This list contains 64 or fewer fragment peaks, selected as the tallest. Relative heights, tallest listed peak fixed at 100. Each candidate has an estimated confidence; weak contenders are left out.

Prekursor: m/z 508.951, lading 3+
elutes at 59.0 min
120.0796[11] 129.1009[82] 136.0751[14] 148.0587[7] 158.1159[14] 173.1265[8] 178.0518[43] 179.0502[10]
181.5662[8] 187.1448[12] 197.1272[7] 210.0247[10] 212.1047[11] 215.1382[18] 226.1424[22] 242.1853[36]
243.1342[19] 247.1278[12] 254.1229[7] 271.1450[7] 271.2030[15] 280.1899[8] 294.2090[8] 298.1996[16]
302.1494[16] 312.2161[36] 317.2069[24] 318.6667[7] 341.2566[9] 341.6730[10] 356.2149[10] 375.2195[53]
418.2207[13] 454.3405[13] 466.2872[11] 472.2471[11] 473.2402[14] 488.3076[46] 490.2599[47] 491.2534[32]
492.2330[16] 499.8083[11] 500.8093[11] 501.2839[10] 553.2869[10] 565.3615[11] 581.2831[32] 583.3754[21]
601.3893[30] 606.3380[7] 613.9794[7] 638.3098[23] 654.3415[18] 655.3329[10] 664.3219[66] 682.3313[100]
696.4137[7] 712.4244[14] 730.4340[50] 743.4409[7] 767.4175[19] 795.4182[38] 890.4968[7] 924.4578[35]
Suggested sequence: NRFYTIEILKVE
Chance of being right: 99%
Mods: none
Monoisotopic mass: 1523.8348 Da
Matched intensity: 54%
Backbone bonds with an ion: 9 of 11
Source protein: Prolactin-inducible protein (PIP, P12273)
Species: Homo sapiens
Observed mass: 1523.831 Da
Stretches of unproven order: N1-F3
Fragment assignments:
120.0796[11] [F immonium] 129.1009[82] [n/a] 136.0751[14] [Y immonium] 148.0587[7] [y1] 158.1159[14] [n/a] 173.1265[8] [n/a] 178.0518[43] [n/a] 179.0502[10] [n/a]
181.5662[8] [n/a] 187.1448[12] [int. TI-CO] 197.1272[7] [int. TI-H2O] 210.0247[10] [n/a] 212.1047[11] [n/a] 215.1382[18] [int. TI] 226.1424[22] [n/a] 242.1853[36] [int. LK]
243.1342[19] [int. IE] 247.1278[12] [y2] 254.1229[7] [b2-NH3] 271.1450[7] [n/a] 271.2030[15] [n/a] 280.1899[8] [n/a] 294.2090[8] [n/a] 298.1996[16] [n/a]
302.1494[16] [n/a] 312.2161[36] [n/a] 317.2069[24] [n/a] 318.6667[7] [n/a] 341.2566[9] [int. LKV] 341.6730[10] [b5++] 356.2149[10] [int. IEI] 375.2195[53] [y3]
418.2207[13] [b3] 454.3405[13] [int. ILKV] 466.2872[11] [n/a] 472.2471[11] [n/a] 473.2402[14] [n/a] 488.3076[46] [y4] 490.2599[47] [n/a] 491.2534[32] [n/a]
492.2330[16] [n/a] 499.8083[11] [n/a] 500.8093[11] [n/a] 501.2839[10] [n/a] 553.2869[10] [a4] 565.3615[11] [n/a] 581.2831[32] [b4] 583.3754[21] [y5-H2O]
601.3893[30] [y5] 606.3380[7] [n/a] 613.9794[7] [n/a] 638.3098[23] [n/a] 654.3415[18] [n/a] 655.3329[10] [n/a] 664.3219[66] [b5-H2O] 682.3313[100] [b5]
696.4137[7] [n/a] 712.4244[14] [y6-H2O] 730.4340[50] [y6] 743.4409[7] [n/a] 767.4175[19] [a6] 795.4182[38] [b6] 890.4968[7] [n/a] 924.4578[35] [b7]

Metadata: Biological source: Homo sapiens. The peptides under study were measured in the absence of a protease digestion step. Instrument used: Orbitrap Eclipse. Fragmentation used: HCD.